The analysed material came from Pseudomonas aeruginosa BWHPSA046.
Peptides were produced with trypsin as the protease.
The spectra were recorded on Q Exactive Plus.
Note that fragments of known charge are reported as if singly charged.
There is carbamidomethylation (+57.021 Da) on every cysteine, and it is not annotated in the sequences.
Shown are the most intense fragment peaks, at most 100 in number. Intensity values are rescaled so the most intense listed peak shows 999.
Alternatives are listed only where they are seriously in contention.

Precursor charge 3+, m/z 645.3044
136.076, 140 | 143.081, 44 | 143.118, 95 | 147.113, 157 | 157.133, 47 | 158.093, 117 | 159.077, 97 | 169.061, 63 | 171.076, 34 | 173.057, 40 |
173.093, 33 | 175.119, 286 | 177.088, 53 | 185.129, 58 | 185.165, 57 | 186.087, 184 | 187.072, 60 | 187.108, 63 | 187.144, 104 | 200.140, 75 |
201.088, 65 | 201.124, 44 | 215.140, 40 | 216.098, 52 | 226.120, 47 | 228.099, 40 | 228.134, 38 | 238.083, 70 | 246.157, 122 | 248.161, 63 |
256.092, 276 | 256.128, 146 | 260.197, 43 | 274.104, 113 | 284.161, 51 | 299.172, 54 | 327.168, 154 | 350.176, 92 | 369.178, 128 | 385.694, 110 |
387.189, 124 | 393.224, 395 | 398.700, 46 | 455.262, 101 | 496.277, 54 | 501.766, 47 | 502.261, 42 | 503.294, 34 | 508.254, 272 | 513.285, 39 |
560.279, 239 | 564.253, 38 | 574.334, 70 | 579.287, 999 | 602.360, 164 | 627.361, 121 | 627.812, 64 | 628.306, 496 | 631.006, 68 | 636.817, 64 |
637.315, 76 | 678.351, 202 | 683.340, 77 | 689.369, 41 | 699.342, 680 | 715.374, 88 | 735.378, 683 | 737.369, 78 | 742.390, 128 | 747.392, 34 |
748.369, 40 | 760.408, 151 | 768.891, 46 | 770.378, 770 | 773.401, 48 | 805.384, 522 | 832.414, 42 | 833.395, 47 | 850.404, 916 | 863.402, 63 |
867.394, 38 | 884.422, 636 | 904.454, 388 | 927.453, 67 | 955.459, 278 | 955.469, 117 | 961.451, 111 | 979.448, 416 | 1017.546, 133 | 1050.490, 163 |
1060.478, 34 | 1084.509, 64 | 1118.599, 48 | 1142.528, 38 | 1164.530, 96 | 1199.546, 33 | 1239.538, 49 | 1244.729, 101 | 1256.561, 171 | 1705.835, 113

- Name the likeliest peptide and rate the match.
  #1 VRGEADAANAEDGVADFAR - 0.99

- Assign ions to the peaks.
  {"y1": 175.119, "y2": 246.157, "y3": 393.224, "y4": 508.254, "y5": 579.287, "y6": 678.351, "y7": 735.378, "y8": 850.404, "y9": 979.448, "y10": 1050.490, "y11": 1164.530, "b5": 513.285, "b6": 628.306, "b7": 699.342, "b7^2": 350.176, "b8": 770.378, "b8^2": 385.694, "b9": 884.422, "b10": 955.459, "b11": 1084.509, "b13": 1256.561, "y1-NH3": 158.093, "b9-NH3": 867.394, "b13-NH3": 1239.538, "a8": 742.390, "internal-AA": 143.081, "internal-GE-CO": 159.077, "internal-GE-H2O": 169.061, "internal-DG": 173.057, "internal-EA-CO": 173.093, "internal-AN": 186.087, "internal-GE": 187.072, "internal-EA": 201.088, "internal-GVA": 228.134}

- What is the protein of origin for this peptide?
  Phosphate acetyltransferase (pta, Q9I5A5), residues 173 to 191.